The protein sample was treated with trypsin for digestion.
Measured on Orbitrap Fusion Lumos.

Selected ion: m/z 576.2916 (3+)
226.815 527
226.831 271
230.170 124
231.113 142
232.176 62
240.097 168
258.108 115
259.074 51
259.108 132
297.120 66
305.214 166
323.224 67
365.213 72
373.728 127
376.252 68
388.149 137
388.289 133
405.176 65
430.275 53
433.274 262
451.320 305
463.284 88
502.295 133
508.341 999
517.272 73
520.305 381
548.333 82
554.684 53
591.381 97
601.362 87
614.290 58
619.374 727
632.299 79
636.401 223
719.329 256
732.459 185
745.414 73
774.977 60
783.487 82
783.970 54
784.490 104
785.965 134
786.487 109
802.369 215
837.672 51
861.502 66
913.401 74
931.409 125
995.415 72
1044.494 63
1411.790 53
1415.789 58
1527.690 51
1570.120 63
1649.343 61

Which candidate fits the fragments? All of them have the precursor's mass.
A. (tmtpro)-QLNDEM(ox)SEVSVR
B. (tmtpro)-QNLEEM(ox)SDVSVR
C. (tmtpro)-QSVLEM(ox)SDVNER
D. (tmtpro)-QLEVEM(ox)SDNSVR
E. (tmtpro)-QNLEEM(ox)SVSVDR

(C)

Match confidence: secure
Fragment matches:
305.214  intact tag
433.274  b1
502.295  b2-H2O
517.272  y4
520.305  b2
591.381  a3
601.362  b3-H2O
614.290  y5-H2O
619.374  b3
632.299  y5
719.329  y6
732.459  b4
802.369  y7-CH4SO
861.502  b5
931.409  y8-CH4SO
995.415  y8
1044.494  y9-CH4SO